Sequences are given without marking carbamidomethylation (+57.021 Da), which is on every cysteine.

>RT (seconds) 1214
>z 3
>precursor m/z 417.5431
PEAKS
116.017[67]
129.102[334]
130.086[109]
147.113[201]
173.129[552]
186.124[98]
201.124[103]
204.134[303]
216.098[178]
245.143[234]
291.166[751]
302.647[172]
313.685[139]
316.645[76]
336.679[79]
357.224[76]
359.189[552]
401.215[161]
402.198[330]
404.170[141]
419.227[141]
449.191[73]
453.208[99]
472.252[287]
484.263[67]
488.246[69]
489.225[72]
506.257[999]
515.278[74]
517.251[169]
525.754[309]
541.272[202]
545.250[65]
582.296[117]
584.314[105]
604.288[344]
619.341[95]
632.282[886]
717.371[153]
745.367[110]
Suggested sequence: SLRDCLSQSGK [near certain]
Chemical formula: C49H87N17O19S
Intensity explained: 76%
Residues whose order the peaks leave open: none
Identified fragments:
y1-H2O 129.102
y1-NH3 130.086
y1 147.113
a2 173.129
y2-H2O 186.124
b2 201.124
y2 204.134
int SQ 216.098
y3 291.166
b5++ 316.645
b3 357.224
y4-H2O 401.215
y4-NH3 402.198
y4 419.227
b4 472.252
y5-H2O 488.246
y5-NH3 489.225
y5 506.257
y9++ 525.754
int LRDC 545.250
y10++ 582.296
a5 604.288
y6 619.341
b5 632.282
a6 717.371
b6 745.367

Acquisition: Experimental condition: run type: standard. Fragmentation | HCD. These are synthetic peptides, not a digest.